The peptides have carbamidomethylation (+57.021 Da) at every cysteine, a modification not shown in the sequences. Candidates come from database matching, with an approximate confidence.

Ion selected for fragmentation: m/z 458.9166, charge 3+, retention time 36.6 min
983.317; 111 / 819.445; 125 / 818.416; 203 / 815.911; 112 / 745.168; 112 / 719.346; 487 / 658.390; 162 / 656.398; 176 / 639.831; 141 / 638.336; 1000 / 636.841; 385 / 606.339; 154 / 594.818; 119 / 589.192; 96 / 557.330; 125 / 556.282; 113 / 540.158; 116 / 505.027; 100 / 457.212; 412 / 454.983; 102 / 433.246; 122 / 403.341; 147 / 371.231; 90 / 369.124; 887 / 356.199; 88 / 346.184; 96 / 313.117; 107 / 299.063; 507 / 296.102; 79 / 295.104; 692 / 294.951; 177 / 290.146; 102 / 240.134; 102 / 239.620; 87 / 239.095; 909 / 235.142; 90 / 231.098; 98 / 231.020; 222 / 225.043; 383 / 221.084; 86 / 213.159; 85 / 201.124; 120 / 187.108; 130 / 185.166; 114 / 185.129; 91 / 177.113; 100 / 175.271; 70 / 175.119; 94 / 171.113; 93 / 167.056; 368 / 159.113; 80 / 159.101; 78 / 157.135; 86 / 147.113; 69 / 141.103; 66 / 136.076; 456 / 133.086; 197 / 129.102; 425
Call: VSEKIVYVYM[+15.9949]K
ID confidence: 0.99
Alternatives: none
Molecular formula: C64H103N13O18S | Calculated monoisotopic mass: 1373.7265 Da | Explained intensity: 33% | Taxon: Homo sapiens | Stretches of unproven order: E3-I5, Y9-M10
Explained peaks: 129.10 is y1-H2O | 136.08 is imm Y | 147.11 is y1 | 159.11 is a2 | 187.11 is b2 | 371.23 is int. EKI | 457.21 is y3 | 556.28 is y4 | 557.33 is b5 | 594.82 is y9(2+) | 606.34 is y10-CH4SO(2+) | 638.34 is y10(2+) | 656.40 is b6 | 719.35 is y5 | 818.42 is y6

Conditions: Taxon: Homo sapiens. Protease: trypsin. Fragmentation was carried out by HCD.